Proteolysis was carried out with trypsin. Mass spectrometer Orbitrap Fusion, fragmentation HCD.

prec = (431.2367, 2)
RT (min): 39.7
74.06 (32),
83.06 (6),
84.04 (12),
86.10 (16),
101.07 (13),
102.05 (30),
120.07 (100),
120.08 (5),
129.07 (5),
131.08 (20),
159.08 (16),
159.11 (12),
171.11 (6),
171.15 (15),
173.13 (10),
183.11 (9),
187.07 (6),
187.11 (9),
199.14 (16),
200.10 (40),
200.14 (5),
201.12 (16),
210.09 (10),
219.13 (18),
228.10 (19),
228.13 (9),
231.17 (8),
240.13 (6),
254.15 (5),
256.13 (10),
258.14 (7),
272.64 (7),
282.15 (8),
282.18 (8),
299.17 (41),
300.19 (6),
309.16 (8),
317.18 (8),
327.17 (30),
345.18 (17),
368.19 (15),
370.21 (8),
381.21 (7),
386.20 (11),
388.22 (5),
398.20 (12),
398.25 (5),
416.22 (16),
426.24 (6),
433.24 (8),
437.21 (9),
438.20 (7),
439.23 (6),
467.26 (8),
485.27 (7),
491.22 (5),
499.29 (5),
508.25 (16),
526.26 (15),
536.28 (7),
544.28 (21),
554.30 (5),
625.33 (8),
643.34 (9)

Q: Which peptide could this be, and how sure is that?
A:
- ASSVAQVVT (0.99)

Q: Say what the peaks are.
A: imm. T at 74.06 | imm. Q-NH3 at 84.04 | imm. Q at 101.07 | y1-H2O at 102.05 | y1 at 120.07 | a2 at 131.08 | b2 at 159.08 | SV-CO internal at 159.11 | VA internal at 171.11 | VV-CO internal at 171.15 | SV internal at 187.11 | VV internal at 199.14 | AQ internal at 200.10 | QV-CO internal at 200.14 | y2-H2O at 201.12 | y2 at 219.13 | b3-H2O at 228.10 | QV internal at 228.13 | SVA-H2O internal at 240.13 | SVA internal at 258.14 | VAQ internal at 299.17 | y3-H2O at 300.19 | a4 at 317.18 | b4-H2O at 327.17 | b4 at 345.18 | SVAQ internal at 386.20 | a5 at 388.22 | b5-H2O at 398.20 | b5 at 416.22 | y5-H2O at 499.29 | b6-H2O at 526.26 | b6 at 544.28 | b7-H2O at 625.33 | b7 at 643.34

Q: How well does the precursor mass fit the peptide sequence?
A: The m/z calculates to 431.2374, so the error is -1.7 ppm.